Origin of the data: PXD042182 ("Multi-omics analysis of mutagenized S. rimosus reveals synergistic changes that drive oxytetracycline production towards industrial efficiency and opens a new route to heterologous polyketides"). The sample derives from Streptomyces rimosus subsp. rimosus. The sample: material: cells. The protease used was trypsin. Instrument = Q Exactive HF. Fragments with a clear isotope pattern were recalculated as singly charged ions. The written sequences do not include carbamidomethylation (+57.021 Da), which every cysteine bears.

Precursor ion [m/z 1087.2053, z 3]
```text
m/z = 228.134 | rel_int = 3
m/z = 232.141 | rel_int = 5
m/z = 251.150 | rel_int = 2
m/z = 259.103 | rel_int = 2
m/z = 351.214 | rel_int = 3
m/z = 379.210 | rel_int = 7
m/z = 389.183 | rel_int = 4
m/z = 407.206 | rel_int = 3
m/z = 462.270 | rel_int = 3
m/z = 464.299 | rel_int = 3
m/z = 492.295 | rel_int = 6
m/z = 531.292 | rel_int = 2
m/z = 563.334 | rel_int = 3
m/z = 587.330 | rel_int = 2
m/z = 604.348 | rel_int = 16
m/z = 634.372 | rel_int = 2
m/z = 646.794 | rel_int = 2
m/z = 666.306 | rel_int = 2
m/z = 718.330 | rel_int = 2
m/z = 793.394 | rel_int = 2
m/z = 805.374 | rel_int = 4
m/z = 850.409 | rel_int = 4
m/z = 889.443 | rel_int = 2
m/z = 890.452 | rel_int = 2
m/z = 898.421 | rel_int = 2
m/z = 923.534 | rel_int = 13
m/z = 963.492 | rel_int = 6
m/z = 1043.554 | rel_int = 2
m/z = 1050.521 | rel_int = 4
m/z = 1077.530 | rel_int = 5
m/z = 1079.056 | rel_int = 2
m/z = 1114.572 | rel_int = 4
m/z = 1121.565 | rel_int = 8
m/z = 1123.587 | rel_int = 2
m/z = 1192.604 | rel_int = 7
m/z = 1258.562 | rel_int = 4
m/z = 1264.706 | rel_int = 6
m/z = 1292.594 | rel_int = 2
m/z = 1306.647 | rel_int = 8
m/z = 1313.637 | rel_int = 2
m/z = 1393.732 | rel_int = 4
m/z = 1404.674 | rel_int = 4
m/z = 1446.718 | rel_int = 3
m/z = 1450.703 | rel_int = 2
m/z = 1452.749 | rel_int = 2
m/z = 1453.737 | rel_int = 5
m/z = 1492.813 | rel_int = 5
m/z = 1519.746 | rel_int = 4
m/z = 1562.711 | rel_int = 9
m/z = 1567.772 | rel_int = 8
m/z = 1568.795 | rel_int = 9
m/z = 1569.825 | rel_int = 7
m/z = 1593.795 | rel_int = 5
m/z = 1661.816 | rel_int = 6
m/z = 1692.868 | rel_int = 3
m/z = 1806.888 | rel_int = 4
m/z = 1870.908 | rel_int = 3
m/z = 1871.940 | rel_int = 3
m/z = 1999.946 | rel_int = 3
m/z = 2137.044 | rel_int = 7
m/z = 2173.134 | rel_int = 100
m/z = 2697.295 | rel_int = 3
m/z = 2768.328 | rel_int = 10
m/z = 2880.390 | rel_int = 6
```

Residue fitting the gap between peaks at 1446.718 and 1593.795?
The peaks are 147.077 apart, matching phenylalanine (F) with residue mass 147.068.

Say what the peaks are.
2768.33  y27+
1121.57  y11+
1306.65  y13+
1567.77  y15+
2137.04  y20+
379.21  b4+
1192.60  y12+
492.30  b5+
963.49  y9+
232.14  y2+
1453.74  y14+
1593.80  b16+
1806.89  b18+
850.41  y8+
351.21  a4+
1999.95  y19+
1446.72  b15+
2697.30  y26+
563.33  b6+
1692.87  b17+
464.30  a5+
1870.91  y18+
1123.59  b12+
1313.64  y25++
634.37  b7+
793.39  y7+

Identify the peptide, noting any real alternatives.
  LGAHLAAGTTVMHEGFVNFNAGTLGTSMIEGR	confident

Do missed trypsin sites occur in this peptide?
None were missed.

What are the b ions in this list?
b4, b5, b6, b7, b12, b15, b16, b17 and b18.

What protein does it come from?
2,3,4,5-tetrahydropyridine-2,6-dicarboxylate N-succinyltransferase (dapD, A0ABY3Z979), residues 193 to 224.

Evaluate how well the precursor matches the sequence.
m/z (calc) = 1087.2044; error = +0.8 ppm.